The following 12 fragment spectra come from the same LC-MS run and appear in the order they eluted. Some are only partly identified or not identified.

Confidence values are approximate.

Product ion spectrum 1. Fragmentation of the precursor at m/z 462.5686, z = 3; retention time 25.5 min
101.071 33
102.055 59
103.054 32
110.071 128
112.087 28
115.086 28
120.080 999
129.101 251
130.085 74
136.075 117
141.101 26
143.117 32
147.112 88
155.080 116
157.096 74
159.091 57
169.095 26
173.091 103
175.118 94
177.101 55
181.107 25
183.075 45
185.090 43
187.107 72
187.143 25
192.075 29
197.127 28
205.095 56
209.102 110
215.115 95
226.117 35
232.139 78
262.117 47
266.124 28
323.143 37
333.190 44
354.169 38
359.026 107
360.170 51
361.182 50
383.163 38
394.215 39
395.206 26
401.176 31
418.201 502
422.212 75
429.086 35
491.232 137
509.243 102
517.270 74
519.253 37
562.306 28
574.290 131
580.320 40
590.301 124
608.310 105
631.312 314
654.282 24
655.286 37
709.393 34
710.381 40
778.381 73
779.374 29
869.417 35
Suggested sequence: AHGGVSVFGGVGE[+57.0215]R (medium)
Peaks accounted for:
mz,ion
120.080,imm F
418.201,y3
631.312,y6
129.101,int. GV-CO
491.232,b6-H2O
574.290,y5
110.071,imm H
590.301,b7-H2O
209.102,b2
608.310,b7
509.243,b6
175.118,y1
422.212,b5
517.270,y4
157.096,int. GV
778.381,y7
187.107,int. VS
205.095,int. FG
177.101,int. FG-CO
361.182,y2
262.117,int. FGG
580.320,a7
394.215,a5
323.143,b4
869.417,b10
401.176,y3-NH3
112.087,imm R-NH3
266.124,b3
169.095,int. VS-H2O
181.107,a2

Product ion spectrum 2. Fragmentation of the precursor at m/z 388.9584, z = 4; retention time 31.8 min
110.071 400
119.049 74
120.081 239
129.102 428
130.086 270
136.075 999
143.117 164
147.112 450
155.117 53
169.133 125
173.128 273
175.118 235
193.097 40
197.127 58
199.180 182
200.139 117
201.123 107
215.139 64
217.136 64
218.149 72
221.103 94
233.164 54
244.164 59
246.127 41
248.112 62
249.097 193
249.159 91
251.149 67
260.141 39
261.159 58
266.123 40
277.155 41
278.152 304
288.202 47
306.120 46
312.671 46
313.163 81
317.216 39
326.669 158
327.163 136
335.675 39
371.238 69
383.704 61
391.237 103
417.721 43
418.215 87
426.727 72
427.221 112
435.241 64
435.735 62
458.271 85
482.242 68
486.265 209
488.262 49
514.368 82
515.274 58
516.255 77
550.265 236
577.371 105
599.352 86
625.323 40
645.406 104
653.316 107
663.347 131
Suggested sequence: QHGPIHLSQYLMK isolated at M+1 (high)
Peaks accounted for:
mz,ion
136.075,imm Y
147.112,y1
129.102,y1-H2O
110.071,imm H
278.152,y2
173.128,int. LS-CO
130.086,y1-NH3
249.097,b2-NH3
326.669,b6-H2O++
327.163,b6-NH3++
427.221,b8-NH3++
201.123,int. LS
653.316,b6-NH3
391.237,y3
249.159,int. YL-CO
516.255,b5-NH3
426.727,b8-H2O++
251.149,int. IH
435.735,b8++
248.112,b2-H2O
383.704,b7-NH3++
515.274,b5-H2O
306.120,b3-NH3
277.155,int. YL
266.123,b2
260.141,y2-H2O
335.675,b6++

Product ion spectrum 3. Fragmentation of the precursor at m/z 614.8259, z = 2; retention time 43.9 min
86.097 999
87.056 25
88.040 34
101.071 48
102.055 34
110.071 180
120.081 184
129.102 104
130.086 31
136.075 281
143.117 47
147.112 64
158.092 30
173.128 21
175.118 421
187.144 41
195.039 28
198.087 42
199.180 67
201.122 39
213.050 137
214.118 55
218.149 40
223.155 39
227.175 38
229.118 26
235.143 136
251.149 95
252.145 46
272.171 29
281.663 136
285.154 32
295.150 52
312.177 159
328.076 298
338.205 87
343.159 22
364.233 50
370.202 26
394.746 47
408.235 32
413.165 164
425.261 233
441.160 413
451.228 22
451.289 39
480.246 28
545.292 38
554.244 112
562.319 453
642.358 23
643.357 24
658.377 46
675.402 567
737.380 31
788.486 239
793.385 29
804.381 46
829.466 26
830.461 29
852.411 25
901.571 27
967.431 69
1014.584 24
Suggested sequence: DN[-17.0265]DLILHLHR (medium)
Peaks accounted for:
mz,ion
86.097,imm L/I
675.402,y5
562.319,y4
175.118,y1
441.160,b4
328.076,b3
788.486,y6
425.261,y3
110.071,imm H
413.165,a4
312.177,y2
213.050,b2
554.244,b5
251.149,int. LH
338.205,y5++
199.180,int. LI-CO
295.150,y2-NH3
364.233,int. ILH
394.746,y6++
658.377,y5-NH3
804.381,b7
223.155,int. LH-CO
451.289,y7++
201.122,int. DL-CO
545.292,y4-NH3
227.175,int. LI
88.040,a1
408.235,y3-NH3
158.092,y1-NH3
195.039,b2-H2O
901.571,y7
229.118,int. DL

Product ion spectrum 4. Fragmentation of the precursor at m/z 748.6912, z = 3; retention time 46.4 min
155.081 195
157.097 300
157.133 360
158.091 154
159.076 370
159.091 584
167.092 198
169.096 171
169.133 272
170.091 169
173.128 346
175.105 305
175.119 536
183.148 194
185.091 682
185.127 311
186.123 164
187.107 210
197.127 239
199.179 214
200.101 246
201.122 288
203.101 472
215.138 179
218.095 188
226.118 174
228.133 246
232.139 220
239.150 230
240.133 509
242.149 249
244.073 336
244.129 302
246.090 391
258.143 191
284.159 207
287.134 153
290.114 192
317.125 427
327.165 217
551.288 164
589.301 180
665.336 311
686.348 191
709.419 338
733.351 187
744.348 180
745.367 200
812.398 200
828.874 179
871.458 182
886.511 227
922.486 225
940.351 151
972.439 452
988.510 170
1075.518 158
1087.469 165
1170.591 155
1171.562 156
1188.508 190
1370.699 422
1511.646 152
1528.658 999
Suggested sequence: no confident match

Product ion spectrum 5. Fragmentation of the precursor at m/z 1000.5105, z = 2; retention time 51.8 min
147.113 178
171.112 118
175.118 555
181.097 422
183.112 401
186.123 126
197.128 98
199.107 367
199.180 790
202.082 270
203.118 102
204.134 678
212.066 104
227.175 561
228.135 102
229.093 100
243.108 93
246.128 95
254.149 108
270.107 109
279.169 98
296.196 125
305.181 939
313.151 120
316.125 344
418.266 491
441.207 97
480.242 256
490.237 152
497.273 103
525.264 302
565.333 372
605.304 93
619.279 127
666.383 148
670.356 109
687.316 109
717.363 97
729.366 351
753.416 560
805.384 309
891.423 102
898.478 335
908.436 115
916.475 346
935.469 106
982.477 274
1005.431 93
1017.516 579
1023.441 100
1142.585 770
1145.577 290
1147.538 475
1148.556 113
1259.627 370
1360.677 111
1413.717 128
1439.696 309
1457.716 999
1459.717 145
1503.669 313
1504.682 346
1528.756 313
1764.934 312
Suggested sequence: ILSNNPTNQTYSTFLTGK isolated at M+1 (high)
Peaks accounted for:
mz,ion
1457.716,y13
305.181,y3
199.180,a2
204.134,y2
1017.516,y9
227.175,b2
753.416,y7
418.266,y4
181.097,int. PT-H2O
565.333,y5
1259.627,y11
199.107,int. PT
729.366,y13++
916.475,y8
316.125,int. SNN
525.264,b5-NH3
1145.577,y10
202.082,int. SN
147.113,y1
666.383,y6
186.123,y2-H2O
296.196,b3-H2O
313.151,int. NPT
171.112,int. PT-CO
1360.677,y12
229.093,int. NN
441.207,int. PTNQ
243.108,int. NQ

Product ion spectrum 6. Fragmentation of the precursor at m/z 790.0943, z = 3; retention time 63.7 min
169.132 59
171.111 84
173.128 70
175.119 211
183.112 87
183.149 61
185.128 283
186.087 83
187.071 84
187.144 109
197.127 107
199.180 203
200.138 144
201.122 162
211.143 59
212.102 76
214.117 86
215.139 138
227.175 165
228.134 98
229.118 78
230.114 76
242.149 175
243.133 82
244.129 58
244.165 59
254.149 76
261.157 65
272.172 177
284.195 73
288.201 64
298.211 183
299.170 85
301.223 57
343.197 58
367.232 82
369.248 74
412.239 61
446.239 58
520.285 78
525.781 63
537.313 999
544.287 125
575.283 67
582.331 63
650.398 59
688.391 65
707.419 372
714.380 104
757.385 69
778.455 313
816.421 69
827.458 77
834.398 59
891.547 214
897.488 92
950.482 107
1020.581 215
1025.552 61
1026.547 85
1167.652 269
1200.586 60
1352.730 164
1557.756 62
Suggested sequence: AILAVTIQLENYSFDKADQVK isolated at M+2 (medium)
Peaks accounted for:
mz,ion
185.128,b2
298.211,b3
950.482,y8
369.248,b4
688.391,y6
1200.586,y10
834.398,y14-NH3++

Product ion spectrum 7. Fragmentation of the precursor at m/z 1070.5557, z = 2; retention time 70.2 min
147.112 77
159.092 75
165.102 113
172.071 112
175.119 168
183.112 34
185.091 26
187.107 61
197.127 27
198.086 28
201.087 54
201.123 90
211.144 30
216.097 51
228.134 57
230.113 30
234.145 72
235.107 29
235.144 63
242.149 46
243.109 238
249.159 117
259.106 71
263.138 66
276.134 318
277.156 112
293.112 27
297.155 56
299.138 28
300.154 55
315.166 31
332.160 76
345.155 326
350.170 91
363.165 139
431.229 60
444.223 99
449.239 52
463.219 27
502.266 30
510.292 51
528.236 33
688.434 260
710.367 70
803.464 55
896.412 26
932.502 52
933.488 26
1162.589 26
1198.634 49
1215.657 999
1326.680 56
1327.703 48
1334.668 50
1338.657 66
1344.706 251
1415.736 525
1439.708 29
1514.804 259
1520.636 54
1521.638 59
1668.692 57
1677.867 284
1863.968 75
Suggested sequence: FQSVYVAEPSVEDSLSILR isolated at M+1 (high)
Peaks accounted for:
mz,ion
1215.657,y11
1415.736,y13
345.155,b3-H2O
276.134,b2
1677.867,y15
688.434,y6
1514.804,y14
1344.706,y12
175.119,y1
363.165,b3
444.223,b4-H2O
350.170,int. SVY
201.123,int. SL
332.160,int. SVY-H2O
1863.968,y17
259.106,b2-NH3
263.138,int. VY
235.144,int. VY-CO
187.107,int. SV
297.155,int. QSV-H2O
1326.680,y12-H2O
803.464,y7
300.154,int. VAE
201.087,int. AE
932.502,y8
449.239,int. SVYV
216.097,int. QS
1198.634,y11-NH3
183.112,int. SL-H2O
315.166,int. QSV
198.086,int. QS-H2O
463.219,int. YVAE
185.091,int. PS

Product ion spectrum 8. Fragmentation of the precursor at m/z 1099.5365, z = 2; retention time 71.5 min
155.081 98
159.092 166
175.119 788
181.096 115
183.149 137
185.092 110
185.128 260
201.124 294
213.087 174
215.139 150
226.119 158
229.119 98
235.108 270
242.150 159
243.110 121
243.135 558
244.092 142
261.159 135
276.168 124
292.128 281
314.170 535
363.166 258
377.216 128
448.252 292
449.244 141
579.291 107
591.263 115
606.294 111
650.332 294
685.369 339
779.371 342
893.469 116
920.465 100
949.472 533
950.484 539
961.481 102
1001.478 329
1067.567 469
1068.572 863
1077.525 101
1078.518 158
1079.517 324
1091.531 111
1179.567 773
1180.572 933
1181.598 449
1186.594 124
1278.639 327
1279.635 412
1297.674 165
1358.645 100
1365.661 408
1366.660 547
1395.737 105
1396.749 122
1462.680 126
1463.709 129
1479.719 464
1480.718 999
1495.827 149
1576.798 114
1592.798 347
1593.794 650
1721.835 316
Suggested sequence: LEAYQ[+0.9840]LNSVTEGIEAMATTR (low) or LEAYQLN[+0.9840]SVTEGIEAMATTR (very low)
Peaks accounted for for the leading candidate:
mz,ion
1180.572,y11 M+1
175.119,y1
1179.567,y11
1593.794,y15 M+1
243.135,b2
1366.660,y13 M+1
950.484,y9 M+1
314.170,b3
949.472,y9
1479.719,y14
1279.635,y12 M+1
1365.661,y13
1592.798,y15
779.371,y7
1001.478,b9-H2O
1278.639,y12
1721.835,y16
650.332,y6
448.252,y4
1078.518,y10
215.139,a2
377.216,y3
1462.680,y14-NH3
276.168,y2
579.291,y5

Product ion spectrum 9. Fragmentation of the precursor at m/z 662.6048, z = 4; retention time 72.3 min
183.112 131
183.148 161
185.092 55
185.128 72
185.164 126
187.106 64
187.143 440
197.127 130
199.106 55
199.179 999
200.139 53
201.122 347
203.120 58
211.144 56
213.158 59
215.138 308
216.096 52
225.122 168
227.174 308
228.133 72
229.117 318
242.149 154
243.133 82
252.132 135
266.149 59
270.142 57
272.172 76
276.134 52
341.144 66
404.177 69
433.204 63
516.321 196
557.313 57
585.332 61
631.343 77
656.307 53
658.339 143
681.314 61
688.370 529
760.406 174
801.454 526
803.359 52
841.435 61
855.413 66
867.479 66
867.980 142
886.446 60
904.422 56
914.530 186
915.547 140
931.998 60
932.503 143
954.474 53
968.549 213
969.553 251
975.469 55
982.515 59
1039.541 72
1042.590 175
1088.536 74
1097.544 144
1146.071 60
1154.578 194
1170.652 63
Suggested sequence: IILDDNTETIVEVQQLLGDNKVR with a sodium ion in place of a proton (+21.982 Da); the site is not settled (fairly high)
Peaks accounted for:
mz,ion
199.179,a2
688.370,y6
801.454,y7
187.143,int. TI-CO
201.122,int. LD-CO
229.117,int. LD
227.174,b2
215.138,int. TI
516.321,y4
1154.578,y20++
914.530,y8
1042.590,y9
760.406,y13++
242.149,int. QL
658.339,parent-NH3++++
197.127,int. TI-H2O
185.164,int. IV-CO
631.343,y5
1088.536,y19-NH3++
228.133,int. VQ
1039.541,y18++
867.479,y15++
1170.652,y10
1146.071,y20-NH3++
931.998,y16++
213.158,int. IV
982.515,y17++
200.139,int. VQ-CO
216.096,int. NT

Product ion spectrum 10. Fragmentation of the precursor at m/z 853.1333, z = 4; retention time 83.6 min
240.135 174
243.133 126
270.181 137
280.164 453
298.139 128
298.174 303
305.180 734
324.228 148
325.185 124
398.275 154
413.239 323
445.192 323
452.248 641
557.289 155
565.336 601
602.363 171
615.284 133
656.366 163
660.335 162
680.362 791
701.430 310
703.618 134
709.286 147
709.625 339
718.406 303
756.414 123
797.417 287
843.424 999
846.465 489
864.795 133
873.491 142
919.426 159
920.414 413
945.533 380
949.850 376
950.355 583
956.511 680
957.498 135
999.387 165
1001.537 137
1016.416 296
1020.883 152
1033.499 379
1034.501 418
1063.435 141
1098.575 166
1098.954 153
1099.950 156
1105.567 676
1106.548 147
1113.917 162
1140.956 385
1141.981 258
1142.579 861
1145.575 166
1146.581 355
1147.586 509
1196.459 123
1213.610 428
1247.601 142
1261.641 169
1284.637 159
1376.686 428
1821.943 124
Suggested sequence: KVAVFGVGDQQSYGDNFC[+57.0215]DAAGELYDLFSAK, carrying a potassium ion in place of a proton (+37.956 Da) at an undetermined site (fairly high)
Peaks accounted for:
mz,ion
843.424,y7
1142.579,y10
680.362,y6
305.180,y3
956.511,y8
452.248,y4
565.336,y5
1213.610,y11
1140.956,y20++
701.430,b7
602.363,b6
1284.637,y12
398.275,b4
1098.954,b20++
873.491,b9
1063.435,b19++
1001.537,b10
270.181,int. VAV
1196.459,y21-NH3++

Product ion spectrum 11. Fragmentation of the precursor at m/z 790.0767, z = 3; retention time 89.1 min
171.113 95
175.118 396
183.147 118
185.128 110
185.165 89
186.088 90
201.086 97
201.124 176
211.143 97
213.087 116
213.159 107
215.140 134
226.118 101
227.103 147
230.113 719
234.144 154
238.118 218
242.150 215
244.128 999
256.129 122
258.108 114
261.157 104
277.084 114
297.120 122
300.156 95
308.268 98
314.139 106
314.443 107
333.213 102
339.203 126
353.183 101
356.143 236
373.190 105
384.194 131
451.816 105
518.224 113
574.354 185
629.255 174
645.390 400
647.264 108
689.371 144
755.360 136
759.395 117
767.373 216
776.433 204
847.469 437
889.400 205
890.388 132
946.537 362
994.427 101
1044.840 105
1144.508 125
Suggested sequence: ELQM[+15.9949]EIEPGTYLVAMAGALVSK isolated at M+2 (high)
Peaks accounted for:
mz,ion
847.469,y9
645.390,y7
946.537,y10
238.118,int. PGT-H2O
242.150,int. GAL
889.400,b7
776.433,y8
574.354,y6
629.255,b5-H2O
234.144,y2
215.140,a2
1144.508,b10
256.129,int. PGT
759.395,y8-NH3
518.224,b4
647.264,b5
373.190,int. VAMA
333.213,y3
353.183,b3-H2O

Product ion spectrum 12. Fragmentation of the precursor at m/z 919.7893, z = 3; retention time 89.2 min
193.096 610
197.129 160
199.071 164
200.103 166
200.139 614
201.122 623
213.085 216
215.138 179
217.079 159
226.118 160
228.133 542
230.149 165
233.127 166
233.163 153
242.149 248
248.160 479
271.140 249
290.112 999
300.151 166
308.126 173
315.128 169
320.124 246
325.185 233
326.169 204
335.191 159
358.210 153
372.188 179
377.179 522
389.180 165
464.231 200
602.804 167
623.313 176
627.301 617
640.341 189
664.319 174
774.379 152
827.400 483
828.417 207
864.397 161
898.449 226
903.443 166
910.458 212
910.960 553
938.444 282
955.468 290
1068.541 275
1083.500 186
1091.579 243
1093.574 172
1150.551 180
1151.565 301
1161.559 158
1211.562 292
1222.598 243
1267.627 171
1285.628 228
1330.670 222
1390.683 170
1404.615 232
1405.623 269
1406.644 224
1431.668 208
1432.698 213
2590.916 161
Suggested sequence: VGNVQAAEQADQLFSELQSLYESTK isolated at M+2 (fairly high)
Peaks accounted for:
mz,ion
627.301,y5
827.400,y7
248.160,y2
1211.562,b12
955.468,y8
938.444,y8-NH3
1068.541,y9
271.140,b3
828.417,y14-NH3++
464.231,y4
640.341,b7
1083.500,b11
623.313,b7-NH3
1267.627,y11-NH3
315.128,int. QAD
230.149,y2-H2O
335.191,y3

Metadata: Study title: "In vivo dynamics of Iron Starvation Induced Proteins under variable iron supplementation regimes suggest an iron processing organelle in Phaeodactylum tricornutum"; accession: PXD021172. The sample is from Phaeodactylum tricornutum. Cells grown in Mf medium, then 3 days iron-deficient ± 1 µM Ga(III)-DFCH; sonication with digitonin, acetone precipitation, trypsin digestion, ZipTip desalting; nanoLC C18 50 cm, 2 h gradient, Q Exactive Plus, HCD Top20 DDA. The sample: material: cells. Cleavage enzyme: trypsin. Instrument = Q Exactive Plus.